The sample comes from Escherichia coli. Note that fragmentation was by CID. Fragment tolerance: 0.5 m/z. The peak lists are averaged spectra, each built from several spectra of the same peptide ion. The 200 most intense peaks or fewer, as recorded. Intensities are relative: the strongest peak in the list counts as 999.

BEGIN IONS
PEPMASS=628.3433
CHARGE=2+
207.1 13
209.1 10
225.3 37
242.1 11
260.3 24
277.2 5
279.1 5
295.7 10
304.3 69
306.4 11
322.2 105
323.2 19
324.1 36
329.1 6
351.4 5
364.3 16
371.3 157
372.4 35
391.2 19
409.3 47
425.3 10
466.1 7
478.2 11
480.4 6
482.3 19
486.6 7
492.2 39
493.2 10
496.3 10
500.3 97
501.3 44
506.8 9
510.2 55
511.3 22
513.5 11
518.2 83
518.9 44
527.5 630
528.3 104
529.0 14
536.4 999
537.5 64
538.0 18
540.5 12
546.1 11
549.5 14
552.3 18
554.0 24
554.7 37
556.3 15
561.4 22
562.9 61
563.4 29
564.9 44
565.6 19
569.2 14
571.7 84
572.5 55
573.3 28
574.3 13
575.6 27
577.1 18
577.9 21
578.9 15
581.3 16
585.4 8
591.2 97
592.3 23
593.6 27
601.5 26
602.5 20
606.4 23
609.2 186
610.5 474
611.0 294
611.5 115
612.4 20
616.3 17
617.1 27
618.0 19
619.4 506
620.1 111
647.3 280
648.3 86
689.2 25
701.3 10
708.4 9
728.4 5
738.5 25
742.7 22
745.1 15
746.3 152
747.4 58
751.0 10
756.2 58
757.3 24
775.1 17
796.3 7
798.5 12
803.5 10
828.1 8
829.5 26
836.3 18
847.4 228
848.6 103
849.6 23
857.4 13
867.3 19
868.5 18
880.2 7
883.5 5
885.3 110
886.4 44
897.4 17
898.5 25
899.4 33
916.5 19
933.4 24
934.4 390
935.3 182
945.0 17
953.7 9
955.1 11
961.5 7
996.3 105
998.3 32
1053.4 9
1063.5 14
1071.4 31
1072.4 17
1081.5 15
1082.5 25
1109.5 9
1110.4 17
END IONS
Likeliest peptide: IAHSTVFEPVR (prob. 99%)
Chemical formula: C57H90N16O16; Explained intensity: 63%; Backbone bonds with an ion: 8 of 10; From protein: Dipeptide-binding protein (dppA, P23847)
What each peak is: 322.2 b3, 371.3 y3, 372.4 y3 iso1, 409.3 b4, 492.2 b5-H2O, 493.2 b5-H2O iso1, 500.3 y4, 501.3 y4 iso1, 510.2 b5, 511.3 b5 iso1, 527.5 y9-H2O²⁺, 536.4 y9²⁺, 571.7 y10²⁺, 591.2 b6-H2O, 592.3 b6-H2O iso1, 609.2 b6, 619.4 prec-H2O²⁺, 620.1 prec-NH3²⁺, 647.3 y5, 648.3 y5 iso1, 746.3 y6, 747.4 y6 iso1, 756.2 b7, 757.3 b7 iso1, 829.5 y7-H2O, 847.4 y7, 848.6 y7 iso1, 885.3 b8, 886.4 b8 iso1, 934.4 y8, 935.3 y8 iso1, 1071.4 y9, 1072.4 y9 iso1